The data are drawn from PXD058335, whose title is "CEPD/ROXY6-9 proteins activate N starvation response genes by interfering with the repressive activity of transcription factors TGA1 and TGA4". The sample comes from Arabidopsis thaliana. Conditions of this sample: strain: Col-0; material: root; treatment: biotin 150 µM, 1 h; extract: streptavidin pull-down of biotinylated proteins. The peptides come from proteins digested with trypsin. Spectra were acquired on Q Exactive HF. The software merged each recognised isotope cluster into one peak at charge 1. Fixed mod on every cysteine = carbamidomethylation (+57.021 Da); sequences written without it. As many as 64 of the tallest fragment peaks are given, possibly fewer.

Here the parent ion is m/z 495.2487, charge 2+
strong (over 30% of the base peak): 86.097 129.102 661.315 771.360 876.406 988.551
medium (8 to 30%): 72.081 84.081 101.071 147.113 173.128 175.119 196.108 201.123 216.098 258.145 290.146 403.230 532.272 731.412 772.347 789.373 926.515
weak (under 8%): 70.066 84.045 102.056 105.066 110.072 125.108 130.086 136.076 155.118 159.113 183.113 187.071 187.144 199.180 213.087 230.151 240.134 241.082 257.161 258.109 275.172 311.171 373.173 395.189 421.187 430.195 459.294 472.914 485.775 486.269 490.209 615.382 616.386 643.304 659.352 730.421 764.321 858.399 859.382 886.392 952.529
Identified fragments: y1 +R (175.119) | y2 +D (290.146) | y3 +I (403.230) | y4 +E (532.272) | y5 +E (661.315) | y6 +Q (789.373) | y6²⁺ (395.189) | y7 +S (876.406) | b2 +LS (201.123) | y5-H2O (643.304) | y6-H2O (771.360) | y6-NH3 (772.347) | y7-H2O (858.399) | y7-NH3 (859.382) | y7-NH3²⁺ (430.195) | b2-H2O (183.113) | b3-H2O (311.171) | a2 (173.128) | internal SQ (216.098) | internal QE (258.109) | immonium E-H2O (84.045) | immonium L/I (86.097) | immonium Q (101.071) | immonium E (102.056)
Putative peptide: LSQEEIDR
How sure: confident
Modifications: none
Chemical formula: C40H68N12O17
Intensity explained: 58%
Residues the ladder does not order: none